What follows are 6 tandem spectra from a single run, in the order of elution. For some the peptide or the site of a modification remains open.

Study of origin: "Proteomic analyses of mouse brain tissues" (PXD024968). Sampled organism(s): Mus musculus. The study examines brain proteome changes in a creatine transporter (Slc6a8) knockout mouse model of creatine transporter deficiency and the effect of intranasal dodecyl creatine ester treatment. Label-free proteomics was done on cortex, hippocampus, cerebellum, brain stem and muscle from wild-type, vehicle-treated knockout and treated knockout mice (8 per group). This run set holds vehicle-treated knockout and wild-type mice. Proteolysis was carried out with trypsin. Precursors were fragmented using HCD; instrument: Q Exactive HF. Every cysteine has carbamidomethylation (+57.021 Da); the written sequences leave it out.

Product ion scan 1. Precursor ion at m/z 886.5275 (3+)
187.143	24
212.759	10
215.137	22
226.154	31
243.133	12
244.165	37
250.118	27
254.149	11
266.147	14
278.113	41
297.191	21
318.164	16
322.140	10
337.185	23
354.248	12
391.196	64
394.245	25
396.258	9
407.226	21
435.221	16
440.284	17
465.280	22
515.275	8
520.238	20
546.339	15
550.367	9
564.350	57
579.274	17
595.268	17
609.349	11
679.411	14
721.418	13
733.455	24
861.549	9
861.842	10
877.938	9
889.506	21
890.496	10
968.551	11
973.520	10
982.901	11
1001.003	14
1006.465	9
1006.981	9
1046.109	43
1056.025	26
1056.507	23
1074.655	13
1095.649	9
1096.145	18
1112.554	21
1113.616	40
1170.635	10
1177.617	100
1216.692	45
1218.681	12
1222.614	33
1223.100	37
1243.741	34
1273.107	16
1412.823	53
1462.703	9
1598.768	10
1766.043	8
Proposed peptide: APPAKVPEVPKKPVPEEKPPVPVPK with an M+3 precursor
How sure: confident
Formula: C126H208N30O32; Calculated monoisotopic mass: 2653.5571 Da; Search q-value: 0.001; Taxon: Mus musculus; Neutral mass: 2656.561 Da (M+3 peak)
Labelled peaks:
564.350	b6
1412.823	y13
1216.692	y11
1046.109	y19++
244.165	y2
1243.741	y23++
226.154	y2-H2O
394.245	int(PPAK)
733.455	y7
337.185	b4
465.280	b5
297.191	int(PAK)
889.506	b9
1096.145	y20++ isotope
440.284	y4
546.339	b6-H2O
679.411	int(PEVPKK)
266.147	b3
354.248	int(PKK)
968.551	b10-H2O
861.842	y24+++
861.549	y8
1095.649	y20++
396.258	int(PAKV)
550.367	int(PKKPV)
1766.043	y16

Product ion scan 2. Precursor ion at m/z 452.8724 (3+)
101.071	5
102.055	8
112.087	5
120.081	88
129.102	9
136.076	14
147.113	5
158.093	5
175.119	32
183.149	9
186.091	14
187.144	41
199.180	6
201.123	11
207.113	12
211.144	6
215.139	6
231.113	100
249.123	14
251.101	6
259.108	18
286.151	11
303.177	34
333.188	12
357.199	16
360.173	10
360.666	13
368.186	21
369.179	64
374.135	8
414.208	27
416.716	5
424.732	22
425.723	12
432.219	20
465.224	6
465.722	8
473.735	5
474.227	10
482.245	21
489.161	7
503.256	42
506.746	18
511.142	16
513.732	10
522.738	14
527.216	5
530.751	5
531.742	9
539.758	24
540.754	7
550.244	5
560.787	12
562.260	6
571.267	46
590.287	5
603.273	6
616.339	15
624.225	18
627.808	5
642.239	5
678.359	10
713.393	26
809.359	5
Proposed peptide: EFDDLPLAEQR with an aluminium ion in place of three protons (+23.958 Da) (unlocalised)
How sure: fairly confident
Taxon: Mus musculus; Neutral mass: 1355.595 Da
Labelled peaks:
120.081	imm(F)
503.256	y4
303.177	y2
175.119	y1
414.208	y3-H2O
713.393	y6
432.219	y3
259.108	b2-H2O
357.199	y6++
616.339	y5
249.123	a2
286.151	y2-NH3
531.742	y9-H2O++
102.055	a1
112.087	imm(R-NH3)
158.093	y1-NH3
101.071	imm(Q)

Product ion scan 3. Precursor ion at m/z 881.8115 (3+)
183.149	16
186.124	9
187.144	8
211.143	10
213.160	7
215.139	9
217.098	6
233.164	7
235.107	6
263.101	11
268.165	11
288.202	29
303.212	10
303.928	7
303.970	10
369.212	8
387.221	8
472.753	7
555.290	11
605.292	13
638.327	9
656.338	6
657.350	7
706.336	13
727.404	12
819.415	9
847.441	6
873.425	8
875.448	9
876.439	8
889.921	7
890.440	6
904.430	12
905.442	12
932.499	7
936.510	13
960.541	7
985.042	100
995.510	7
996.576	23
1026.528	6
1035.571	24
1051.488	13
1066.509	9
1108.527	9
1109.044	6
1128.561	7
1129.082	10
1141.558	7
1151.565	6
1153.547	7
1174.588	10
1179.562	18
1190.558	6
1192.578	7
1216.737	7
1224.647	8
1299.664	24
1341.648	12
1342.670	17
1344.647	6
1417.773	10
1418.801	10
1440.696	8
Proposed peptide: ATLTWTPPLEDGGSPIKAYVLEKR with an M+1 precursor
How sure: fairly confident
Formula: C121H192N30O36; Calculated monoisotopic mass: 2641.4116 Da; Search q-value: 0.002; Taxon: Mus musculus; Neutral mass: 2642.413 Da (M+1 peak)
Labelled peaks:
985.042	y18++
1035.571	y19++
936.510	y17++
268.165	b3-H2O
555.290	b5-H2O
303.212	y2
369.212	b4-H2O
387.221	b4
1216.737	y10
656.338	b6-H2O

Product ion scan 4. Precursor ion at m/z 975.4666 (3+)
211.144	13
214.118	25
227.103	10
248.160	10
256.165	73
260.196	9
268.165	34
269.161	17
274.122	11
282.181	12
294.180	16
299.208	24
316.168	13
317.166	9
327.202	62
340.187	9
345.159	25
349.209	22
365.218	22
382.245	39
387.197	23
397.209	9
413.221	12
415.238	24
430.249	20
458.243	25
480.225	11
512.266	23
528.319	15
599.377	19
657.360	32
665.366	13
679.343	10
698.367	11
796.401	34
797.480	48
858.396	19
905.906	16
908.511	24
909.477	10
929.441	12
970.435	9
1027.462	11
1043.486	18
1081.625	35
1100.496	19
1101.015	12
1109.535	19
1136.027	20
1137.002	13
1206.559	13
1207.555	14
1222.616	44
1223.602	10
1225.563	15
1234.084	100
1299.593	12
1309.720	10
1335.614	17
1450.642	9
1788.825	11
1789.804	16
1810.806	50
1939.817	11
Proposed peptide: LAAAMPVAFLEPELNEYNACSVYTTK + a sodium ion in place of a proton (+21.982 Da) (site open)
How sure: fairly confident
Taxon: Mus musculus; Neutral mass: 2923.378 Da
Labelled peaks:
1234.084	y21++
256.165	b3
327.202	b4
1810.806	y15
268.165	int(PVA)
657.360	int(PVAFLE)
214.118	int(AAA)
458.243	b5
345.159	int(AAAM)
299.208	a4
512.266	y4
349.209	y3
1136.027	y19++
430.249	a5
1100.496	y18++
858.396	y7
1043.486	y9
1335.614	y11
905.906	y15++
1225.563	y21-NH3++
528.319	int(PVAFL)
1207.555	y10 isotope
1206.559	y10
1299.593	y22++
929.441	y8
274.122	int(AAM)
698.367	y6
1939.817	y16
248.160	y2
227.103	int(EP)
970.435	y16++
340.187	int(LEP)

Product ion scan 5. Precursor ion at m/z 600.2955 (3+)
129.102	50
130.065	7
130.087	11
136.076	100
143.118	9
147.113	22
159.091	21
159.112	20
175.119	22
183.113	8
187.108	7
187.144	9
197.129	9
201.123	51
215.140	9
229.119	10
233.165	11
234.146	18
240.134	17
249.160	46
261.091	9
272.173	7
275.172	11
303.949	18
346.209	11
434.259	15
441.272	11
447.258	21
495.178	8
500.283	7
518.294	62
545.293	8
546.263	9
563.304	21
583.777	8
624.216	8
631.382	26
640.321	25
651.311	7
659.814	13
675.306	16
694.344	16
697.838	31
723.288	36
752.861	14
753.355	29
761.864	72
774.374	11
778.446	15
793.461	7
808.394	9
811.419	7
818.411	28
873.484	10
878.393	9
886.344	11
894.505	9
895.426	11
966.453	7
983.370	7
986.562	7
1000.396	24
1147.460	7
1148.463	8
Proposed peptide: not identified
Neutral mass: 1797.865 Da

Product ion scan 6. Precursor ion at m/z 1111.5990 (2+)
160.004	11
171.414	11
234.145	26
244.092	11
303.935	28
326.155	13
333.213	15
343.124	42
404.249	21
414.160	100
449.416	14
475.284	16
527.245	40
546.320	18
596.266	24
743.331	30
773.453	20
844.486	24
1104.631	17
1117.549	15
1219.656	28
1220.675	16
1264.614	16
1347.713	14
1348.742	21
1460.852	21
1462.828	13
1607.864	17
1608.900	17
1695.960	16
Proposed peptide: TVQGERWKTTPYQVAAGISK with an M+2 precursor
How sure: fairly confident
Formula: C99H158N28O30; Calculated monoisotopic mass: 2219.1699 Da; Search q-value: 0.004; Taxon: Mus musculus; Neutral mass: 2221.183 Da (M+2 peak)
Labelled peaks:
234.145	y2
404.249	y4
773.453	y8
546.320	y6
475.284	y5